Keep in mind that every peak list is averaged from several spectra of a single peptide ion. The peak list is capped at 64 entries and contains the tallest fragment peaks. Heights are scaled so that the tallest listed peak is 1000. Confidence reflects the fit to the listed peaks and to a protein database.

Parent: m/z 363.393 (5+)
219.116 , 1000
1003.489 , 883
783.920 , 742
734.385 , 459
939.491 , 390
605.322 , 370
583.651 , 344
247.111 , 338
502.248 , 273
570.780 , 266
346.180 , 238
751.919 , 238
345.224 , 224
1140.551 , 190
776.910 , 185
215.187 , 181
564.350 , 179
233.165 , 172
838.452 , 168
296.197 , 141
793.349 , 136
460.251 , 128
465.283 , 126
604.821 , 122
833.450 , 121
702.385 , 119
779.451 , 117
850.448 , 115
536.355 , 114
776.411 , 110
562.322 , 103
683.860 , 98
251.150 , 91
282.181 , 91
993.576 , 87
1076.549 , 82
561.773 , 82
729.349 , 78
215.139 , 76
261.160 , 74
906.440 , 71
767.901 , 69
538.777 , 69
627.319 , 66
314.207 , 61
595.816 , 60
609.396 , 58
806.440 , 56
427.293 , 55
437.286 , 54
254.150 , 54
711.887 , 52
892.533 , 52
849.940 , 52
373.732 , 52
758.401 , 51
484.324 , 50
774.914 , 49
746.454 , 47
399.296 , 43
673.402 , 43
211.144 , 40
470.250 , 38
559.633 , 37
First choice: M(+15.99)VVTLIHPIAM(+15.99)DDGLR
ID confidence: 99%
Mods: oxidation on M1 and oxidation on M11
Chemical formula: C78H133N21O24S2
Calculated monoisotopic mass: 1811.9274 Da
Share of listed intensity explained: 70%
Residues the ladder does not order: A10-D12, G14-R16
Fragment assignments: 211.144 PI internal | 215.139 TL internal | 219.116 a2 | 247.111 b2 | 251.150 IH internal | 282.181 b3-64 | 296.197 VTL-18 internal | 314.207 VTL internal | 345.224 y3 | 346.180 b3 | 427.293 VTLI internal | 460.251 y4 | 465.283 TLIH internal | 470.250 y9-64^2+ | 502.248 y9^2+ | 538.777 y10-64^2+ | 561.773 y10-18^2+ | 570.780 y10^2+ | 609.396 b6-64 | 627.319 y11^2+ | 673.402 b6 | 683.860 y12^2+ | 702.385 y13-64^2+ | 729.349 y7-64 | 734.385 y13^2+ | 746.454 b7-64 | 751.919 y14-64^2+ | 774.914 y14-18^2+ | 783.920 y14^2+ | 793.349 y7 | 833.450 y15^2+ | 906.440 y8 | 939.491 y9-64 | 1003.489 y9 | 1076.549 y10-64 | 1140.551 y10

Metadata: Sample origin: Escherichia coli. Ions fragmented via HCD.